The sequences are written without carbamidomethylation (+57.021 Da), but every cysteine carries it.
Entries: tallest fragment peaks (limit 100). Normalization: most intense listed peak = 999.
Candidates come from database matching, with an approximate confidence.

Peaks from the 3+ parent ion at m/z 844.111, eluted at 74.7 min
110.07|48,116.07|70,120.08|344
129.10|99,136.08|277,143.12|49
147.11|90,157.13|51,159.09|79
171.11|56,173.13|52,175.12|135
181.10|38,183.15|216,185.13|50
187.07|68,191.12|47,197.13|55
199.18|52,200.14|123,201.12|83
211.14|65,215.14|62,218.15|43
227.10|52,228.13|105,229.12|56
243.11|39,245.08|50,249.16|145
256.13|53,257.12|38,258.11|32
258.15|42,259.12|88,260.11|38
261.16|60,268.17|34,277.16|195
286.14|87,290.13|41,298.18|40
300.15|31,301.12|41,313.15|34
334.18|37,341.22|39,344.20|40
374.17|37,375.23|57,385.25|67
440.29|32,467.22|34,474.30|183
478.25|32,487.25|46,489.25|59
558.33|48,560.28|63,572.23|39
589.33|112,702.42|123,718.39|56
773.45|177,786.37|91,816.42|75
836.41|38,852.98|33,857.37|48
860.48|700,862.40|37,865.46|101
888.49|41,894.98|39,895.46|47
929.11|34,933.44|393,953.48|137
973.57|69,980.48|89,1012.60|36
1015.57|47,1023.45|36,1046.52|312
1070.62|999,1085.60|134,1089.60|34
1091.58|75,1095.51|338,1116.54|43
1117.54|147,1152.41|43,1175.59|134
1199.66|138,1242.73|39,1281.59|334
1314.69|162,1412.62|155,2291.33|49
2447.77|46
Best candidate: ALVM(+15.99)EPEFIVADEPISALDVSIR, probability 99%
Mods: oxidation on M4
Elemental formula: C113H184N26O37S
Monoisotopic mass: 2529.3036 Da
Intensity explained: 52%
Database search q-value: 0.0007
Neutral mass: 2529.311 Da
Peaks accounted for: 1070.62 [y10+] | 860.48 [y8+] | 933.44 [b8+] | 120.08 [imm F] | 1046.52 [b9+] | 183.15 [internal PI-CO] | 474.30 [y4+] | 773.45 [y7+] | 1314.69 [y12+] | 1199.66 [y11+] | 175.12 [y1+] | 702.42 [y6+] | 589.33 [y5+] | 786.37 [b7+] | 286.14 [internal VAD] | 201.12 [internal IS] | 973.57 [y9+] | 187.07 [internal AD] | 211.14 [internal PI] | 560.28 [b5+] | 261.16 [internal FI] | 375.23 [y3+] | 171.11 [internal VA] | 229.12 [internal LD] | 227.10 [internal EP] | 173.13 [internal IS-CO] | 157.13 [a2+] | 245.08 [internal DE] | 185.13 [b2+] | 143.12 [internal VA-CO] | 487.25 [internal PEFI] | 298.18 [internal PIS] | 374.17 [internal PEF] | 300.15 [internal ALD]

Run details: Protease: trypsin. Measurements were performed with Orbitrap Exploris 480 as the instrument.